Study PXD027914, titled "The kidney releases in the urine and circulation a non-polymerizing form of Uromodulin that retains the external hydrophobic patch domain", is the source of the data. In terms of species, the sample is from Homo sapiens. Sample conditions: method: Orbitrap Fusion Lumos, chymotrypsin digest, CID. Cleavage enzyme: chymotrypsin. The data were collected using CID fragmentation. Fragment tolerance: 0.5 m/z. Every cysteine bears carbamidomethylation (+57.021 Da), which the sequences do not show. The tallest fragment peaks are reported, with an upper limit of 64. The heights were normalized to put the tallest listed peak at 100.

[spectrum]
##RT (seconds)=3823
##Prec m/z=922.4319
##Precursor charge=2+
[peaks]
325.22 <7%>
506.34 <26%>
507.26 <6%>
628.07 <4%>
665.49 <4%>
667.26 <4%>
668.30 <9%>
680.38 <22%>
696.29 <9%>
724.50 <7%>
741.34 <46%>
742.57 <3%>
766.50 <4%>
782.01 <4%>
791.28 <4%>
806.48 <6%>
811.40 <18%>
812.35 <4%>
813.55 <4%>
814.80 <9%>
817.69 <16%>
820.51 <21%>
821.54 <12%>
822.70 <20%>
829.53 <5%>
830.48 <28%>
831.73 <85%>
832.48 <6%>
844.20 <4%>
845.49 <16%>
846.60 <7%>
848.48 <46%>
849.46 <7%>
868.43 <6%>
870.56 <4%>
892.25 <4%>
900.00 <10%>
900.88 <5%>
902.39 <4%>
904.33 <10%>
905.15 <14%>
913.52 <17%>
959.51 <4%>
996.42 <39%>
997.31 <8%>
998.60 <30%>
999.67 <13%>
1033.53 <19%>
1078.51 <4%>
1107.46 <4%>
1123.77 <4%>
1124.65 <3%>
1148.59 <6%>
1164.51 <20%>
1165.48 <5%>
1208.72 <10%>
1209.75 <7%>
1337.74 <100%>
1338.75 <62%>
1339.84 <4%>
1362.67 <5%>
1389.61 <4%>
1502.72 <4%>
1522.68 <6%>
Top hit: ALHCDVDGQPAPQLHW, 0.99
PTMs: only the fixed ones
Molecular formula: C81H118N24O24S
Monoisotopic mass: 1842.8472 Da
Precursor error: +1.1 ppm
Explained intensity: 34%
Bond coverage: 10 of 15
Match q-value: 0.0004
Observed mass: 1842.849 Da
Annotation: y5 at 680.38, y7 +PA at 848.48, y9 +GQ at 1033.53, y10 +D at 1148.59, y12 +DV at 1362.67, y13 +C at 1522.68, b6 at 696.29, b7 +D at 811.40, b8 +G at 868.43, b9 +Q at 996.42, b11 +PA at 1164.51, b13 +PQ at 1389.61, b14 +L at 1502.72, b15^2 +H at 820.51, y8-17 at 959.51, a6 at 668.30, y7-18 or y14^2 at 830.48, precursor-18^2 at 913.52, b7 isotope at 812.35, y7 isotope at 849.46, b9 isotope at 997.31, b11 isotope at 1165.48